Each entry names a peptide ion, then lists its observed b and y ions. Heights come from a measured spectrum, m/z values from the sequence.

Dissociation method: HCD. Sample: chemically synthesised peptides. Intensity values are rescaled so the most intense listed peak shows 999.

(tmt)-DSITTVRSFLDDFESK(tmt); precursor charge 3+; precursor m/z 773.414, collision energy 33
345.197  200 <b1> / 376.276  100 <y1> / 432.229  80 <b2> / 463.308  330 <y2> / 501.793  130 <b7++> / 545.313  140 <b3> / 592.350  140 <y3> / 618.843  40 <b9++> / 646.361  80 <b4> / 675.385  70 <b10++>
732.898  859 <b11++> / 736.883  20 <y10++> / 739.419  579 <y4> / 747.409  120 <b5> / 790.412  999 <b12++> / 836.941  40 <y12++> / 846.477  80 <b6> / 854.446  470 <y5> / 863.946  20 <b13++> / 887.465  70 <y13++>
928.467  130 <b14++> / 944.007  50 <y14++> / 969.473  170 <y6> / 971.983  20 <b15++> / 987.523  230 <y15++> / 1082.557  619 <y7> / 1229.625  40 <y8> / 1316.657  60 <y9> / 1464.790  20 <b11>

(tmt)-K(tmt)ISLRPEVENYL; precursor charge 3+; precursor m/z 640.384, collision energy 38
132.102  220 <y1> / 294.218  110 <b1++> / 295.165  230 <y2> / 350.760  40 <b2++> / 394.276  90 <b3++> / 450.818  50 <b4++> / 528.868  200 <b5++> / 577.395  20 <b6++> / 587.428  40 <b1> / 641.916  320 <b7++>
691.450  120 <b8++> / 755.971  609 <b9++> / 787.544  20 <b3> / 812.993  999 <b10++> / 894.525  40 <b11++> / 900.628  20 <b4> / 1056.729  10 <b5> / 1219.632  20 <y10> / 1332.716  20 <y11>

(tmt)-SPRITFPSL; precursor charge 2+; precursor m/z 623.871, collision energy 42
132.102  80 <y1> / 219.134  410 <y2> / 316.187  999 <y3> / 317.202  699 <b1> / 342.224  50 <b4++> / 392.748  270 <b5++> / 463.255  120 <y4> / 466.282  220 <b6++> / 514.808  210 <b7++> / 558.324  280 <b8++>
570.356  130 <b3> / 683.440  30 <b4> / 784.488  90 <b5> / 833.488  20 <y7> / 930.541  200 <y8> / 931.556  210 <b6>

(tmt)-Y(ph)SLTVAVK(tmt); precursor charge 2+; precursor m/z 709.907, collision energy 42
376.276  999 <y1> / 430.294  80 <y6++> / 473.200  340 <b1> / 475.344  350 <y2> / 546.381  549 <y3> / 560.232  310 <b2> / 645.450  190 <y4> / 673.316  230 <b3> / 746.497  200 <y5> / 774.364  280 <b4>
859.581  60 <y6> / 873.432  200 <b5> / 944.469  330 <b6> / 946.613  90 <y7> / 1043.538  100 <b7>

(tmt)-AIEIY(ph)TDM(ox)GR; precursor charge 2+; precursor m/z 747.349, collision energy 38
175.119  380 <y1> / 232.140  370 <y2> / 301.207  999 <b1> / 379.176  500 <y3> / 414.291  689 <b2> / 494.203  20 <y4> / 543.334  869 <b3> / 595.250  20 <y5> / 656.418  559 <b4> / 838.280  20 <y6>
899.448  200 <b5> / 951.364  30 <y7> / 1000.495  80 <b6> / 1080.407  10 <y8> / 1115.522  500 <b7> / 1262.558  10 <b8> / 1319.579  20 <b9>